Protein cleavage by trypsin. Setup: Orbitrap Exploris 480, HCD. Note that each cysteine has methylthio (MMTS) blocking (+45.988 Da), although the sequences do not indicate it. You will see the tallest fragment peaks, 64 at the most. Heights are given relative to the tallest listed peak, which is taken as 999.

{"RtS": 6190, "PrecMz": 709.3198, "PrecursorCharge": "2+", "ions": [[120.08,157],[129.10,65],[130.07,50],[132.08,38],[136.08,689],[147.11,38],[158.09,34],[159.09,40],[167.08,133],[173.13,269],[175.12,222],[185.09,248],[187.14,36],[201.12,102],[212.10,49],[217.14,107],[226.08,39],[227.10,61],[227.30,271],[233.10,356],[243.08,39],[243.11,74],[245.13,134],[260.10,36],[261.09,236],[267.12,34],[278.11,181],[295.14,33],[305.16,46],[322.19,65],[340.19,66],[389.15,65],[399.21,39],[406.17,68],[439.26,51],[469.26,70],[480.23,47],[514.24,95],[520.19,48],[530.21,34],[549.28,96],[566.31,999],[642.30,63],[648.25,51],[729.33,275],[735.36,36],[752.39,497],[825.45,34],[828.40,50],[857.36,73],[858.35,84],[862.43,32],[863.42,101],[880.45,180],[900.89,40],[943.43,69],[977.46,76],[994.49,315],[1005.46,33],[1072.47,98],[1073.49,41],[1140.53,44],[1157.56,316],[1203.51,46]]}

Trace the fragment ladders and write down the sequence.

The precursor at m/z 709.3198, charge 2+, has a neutral mass of 1416.625 Da.

y ladder, read from the C-terminal end, beginning with water plus a proton (19.018):
y1 175.12: +156.10 = R
y2 322.19: +147.07 = F
y3 469.26: +147.07 = F
y4 566.31: +97.05 = P
y5 752.39: +186.08 = W
y6 880.45: +128.06 = Q
y7 994.49: +114.04 = N
y8 1157.56: +163.07 = Y
The last y ion falls 260.07 short of MH+, which corresponds to possibly E + M

Reading, N- to C-terminus: {260.07}YNQWPFFR (unresolved stretches are given as masses).

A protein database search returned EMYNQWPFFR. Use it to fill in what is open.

EM accounts for the 260.07 gap (calc. 260.083).
Whole peptide: calculated 1416.628 Da, measured 1416.625.

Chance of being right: 99%
What each peak is: {"y4": 566.31, "Imm-Y": 136.08, "y5": 752.39, "a2": 233.10, "y8": 1157.56, "y7": 994.49, "b2": 261.09, "y1": 175.12, "internal YN": 278.11, "y6": 880.45, "Imm-F": 120.08, "y6-NH3": 863.42, "y4-NH3": 549.28, "y7-NH3": 977.46, "internal NQ": 243.11, "y3": 469.26, "internal YNQ": 406.17, "y2": 322.19, "b5-H2O": 648.25, "b4-H2O": 520.19, "y2-NH3": 305.16, "y8-NH3": 1140.53, "Imm-W": 159.09, "b2-H2O": 243.08, "y5-NH3": 735.36, "y1-NH3": 158.09}